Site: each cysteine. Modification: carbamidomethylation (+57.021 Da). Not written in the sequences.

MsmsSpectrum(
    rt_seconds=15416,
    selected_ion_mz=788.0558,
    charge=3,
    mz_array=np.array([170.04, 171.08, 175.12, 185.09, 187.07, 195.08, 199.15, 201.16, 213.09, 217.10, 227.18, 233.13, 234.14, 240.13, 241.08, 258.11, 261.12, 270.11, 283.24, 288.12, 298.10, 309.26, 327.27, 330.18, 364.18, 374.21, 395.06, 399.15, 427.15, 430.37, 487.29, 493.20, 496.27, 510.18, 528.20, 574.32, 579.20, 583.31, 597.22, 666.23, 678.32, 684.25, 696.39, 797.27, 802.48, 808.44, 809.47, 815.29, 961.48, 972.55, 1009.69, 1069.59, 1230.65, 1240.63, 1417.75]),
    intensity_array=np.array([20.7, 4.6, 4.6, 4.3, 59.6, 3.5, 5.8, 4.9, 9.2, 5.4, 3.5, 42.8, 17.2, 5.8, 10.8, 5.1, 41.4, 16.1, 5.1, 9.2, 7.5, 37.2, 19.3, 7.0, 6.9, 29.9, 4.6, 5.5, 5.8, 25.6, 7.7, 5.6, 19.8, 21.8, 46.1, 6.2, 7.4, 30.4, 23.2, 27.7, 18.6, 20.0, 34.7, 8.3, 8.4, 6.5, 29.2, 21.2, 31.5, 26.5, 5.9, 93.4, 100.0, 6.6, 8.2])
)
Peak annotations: 187.07 -> int EG, 213.09 -> a2, 227.18 -> int II, 233.13 -> int PY-CO, 234.14 -> y2, 241.08 -> b2, 261.12 -> int PY, 270.11 -> a3, 288.12 -> int GET, 298.10 -> b3, 364.18 -> int ISY, 374.21 -> int IPY, 399.15 -> a4, 427.15 -> b4, 487.29 -> int IPYI, 496.27 -> y4, 510.18 -> b5-H2O, 528.20 -> b5, 583.31 -> y5, 597.22 -> b6-H2O, 684.25 -> b7-H2O, 696.39 -> y6, 809.47 -> y7, 815.29 -> b8-H2O, 972.55 -> y8, 1069.59 -> y9
Best match: (-17.03)-QEGETSSMIFSIPYIISYVSK
Estimated confidence: almost certain
Modified residues: cyclisation to pyroglutamate on the N-terminus
Mass error: +0.2 ppm
Matched intensity: 61%
Protein: Oxaloacetate tautomerase FAHD1, mitochondrial (FAHD1, Q6P587)
Species: Homo sapiens
Order not fixed by the main ion series: Q1-E2, S6-I12, Y18-V19, S20-K21

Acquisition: The sample under study is from Homo sapiens. Conditions of this sample: material: colon mucosa biopsy (sigmoid); clinical group: healthy control; method: nanoLC C18, Q Exactive Plus, positive DDA, label-free. The proteins underwent trypsin digestion. Fragment ions were generated by HCD.